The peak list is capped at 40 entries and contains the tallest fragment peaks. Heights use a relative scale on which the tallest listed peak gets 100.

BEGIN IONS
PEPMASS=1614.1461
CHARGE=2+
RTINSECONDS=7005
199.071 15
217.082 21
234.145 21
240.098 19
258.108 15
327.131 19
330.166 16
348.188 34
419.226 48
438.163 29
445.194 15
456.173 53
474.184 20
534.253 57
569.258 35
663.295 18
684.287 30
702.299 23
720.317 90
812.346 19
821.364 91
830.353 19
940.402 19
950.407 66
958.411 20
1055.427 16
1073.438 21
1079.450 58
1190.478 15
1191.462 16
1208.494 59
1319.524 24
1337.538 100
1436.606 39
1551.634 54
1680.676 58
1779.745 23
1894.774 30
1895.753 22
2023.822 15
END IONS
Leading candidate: EQSELDQQDMEDVEDVEEEETGEDANSK, confident, 99%
Modified residues: none; Chemical formula: C126H195N33O64S; Monoisotopic mass: 3226.2739 Da; Precursor mass error: +1.2 ppm; Intensity explained: 96%; Source protein: Nucleosome assembly protein 1 like 1 (NAP1L1, E1BZS2); Observed mass: 3226.278 Da; Stretches of unproven order: E1-Q2, S3-E4, L5-D6, S27-K28
Peak labels:
199.071 internal-SE-H2O
217.082 internal-SE
234.145 y(2)
240.098 b(2)-H2O
258.108 b(2)
327.131 b(3)-H2O
330.166 internal-SEL
348.188 y(3)
419.226 y(4)
445.194 internal-SELD
456.173 b(4)-H2O
474.184 b(4)
534.253 y(5)
569.258 b(5)-H2O
663.295 y(6)
684.287 b(6)-H2O
702.299 b(6)
720.317 y(7)
812.346 b(7)-H2O
821.364 y(8)
830.353 b(7)
940.402 b(8)-H2O
950.407 y(9)
958.411 b(8)
1055.427 b(9)-H2O
1073.438 b(9)
1079.450 y(10)
1190.478 y(11)-H2O
1191.462 y(11)-NH3
1208.494 y(11)
1319.524 y(12)-H2O
1337.538 y(12)
1436.606 y(13)
1551.634 y(14)
1680.676 y(15)
1779.745 y(16)
1894.774 y(17)
2023.822 y(18)

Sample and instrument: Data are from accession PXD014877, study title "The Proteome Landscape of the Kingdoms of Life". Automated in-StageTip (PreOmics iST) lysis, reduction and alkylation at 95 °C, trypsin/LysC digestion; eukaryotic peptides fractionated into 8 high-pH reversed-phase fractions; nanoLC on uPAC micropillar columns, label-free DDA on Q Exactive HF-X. Experimental condition: organism: Gallus gallus; fraction: high-pH fraction 7. The digestion used trypsin. Method used for fragmentation: HCD.